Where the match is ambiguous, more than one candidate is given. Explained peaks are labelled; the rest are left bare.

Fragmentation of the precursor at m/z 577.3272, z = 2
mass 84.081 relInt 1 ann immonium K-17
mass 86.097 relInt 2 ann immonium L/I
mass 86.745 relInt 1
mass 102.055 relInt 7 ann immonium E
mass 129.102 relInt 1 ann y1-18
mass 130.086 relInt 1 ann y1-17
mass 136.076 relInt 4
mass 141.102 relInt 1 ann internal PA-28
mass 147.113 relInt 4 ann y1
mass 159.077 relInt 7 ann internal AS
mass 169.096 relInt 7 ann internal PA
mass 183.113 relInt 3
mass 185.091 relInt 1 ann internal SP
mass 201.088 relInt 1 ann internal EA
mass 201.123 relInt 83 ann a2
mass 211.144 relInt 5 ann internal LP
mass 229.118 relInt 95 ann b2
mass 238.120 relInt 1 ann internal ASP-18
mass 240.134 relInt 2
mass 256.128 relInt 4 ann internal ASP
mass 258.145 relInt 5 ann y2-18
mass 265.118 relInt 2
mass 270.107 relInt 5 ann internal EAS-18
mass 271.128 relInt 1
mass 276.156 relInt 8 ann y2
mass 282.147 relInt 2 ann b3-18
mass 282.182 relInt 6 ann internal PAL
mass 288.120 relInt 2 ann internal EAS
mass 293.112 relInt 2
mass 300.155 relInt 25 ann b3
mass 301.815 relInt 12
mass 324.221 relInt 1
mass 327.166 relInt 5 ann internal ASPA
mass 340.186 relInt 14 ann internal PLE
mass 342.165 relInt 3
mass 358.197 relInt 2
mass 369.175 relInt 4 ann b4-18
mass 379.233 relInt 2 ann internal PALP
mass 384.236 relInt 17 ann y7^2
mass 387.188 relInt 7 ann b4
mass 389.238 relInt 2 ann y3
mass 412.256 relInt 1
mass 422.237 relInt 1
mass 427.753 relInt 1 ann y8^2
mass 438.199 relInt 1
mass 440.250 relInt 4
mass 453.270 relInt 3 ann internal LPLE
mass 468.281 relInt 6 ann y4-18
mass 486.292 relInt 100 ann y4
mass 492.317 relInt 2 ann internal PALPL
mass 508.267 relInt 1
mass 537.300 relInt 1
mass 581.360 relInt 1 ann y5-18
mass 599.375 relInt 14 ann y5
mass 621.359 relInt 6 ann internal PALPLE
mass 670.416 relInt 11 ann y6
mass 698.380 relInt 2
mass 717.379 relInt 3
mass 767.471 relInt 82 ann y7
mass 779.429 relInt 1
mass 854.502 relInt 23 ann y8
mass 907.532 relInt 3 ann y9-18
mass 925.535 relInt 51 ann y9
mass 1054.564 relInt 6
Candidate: VEASPALPLEK
Estimated confidence: 99%
Mods: none; Taxon: Sordaria macrospora; Measured neutral mass: 1152.640 Da; Residues the ladder does not order: V1-E2

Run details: The sample was obtained from Sordaria macrospora. Conditions of this sample: strain: R19027 (wild type); genotype: wild type; genome: PRJNA391581; material: mycelium; time: 7 days; medium: BMM liquid medium; method: trypsin digestion, pH 8. The protease used was trypsin.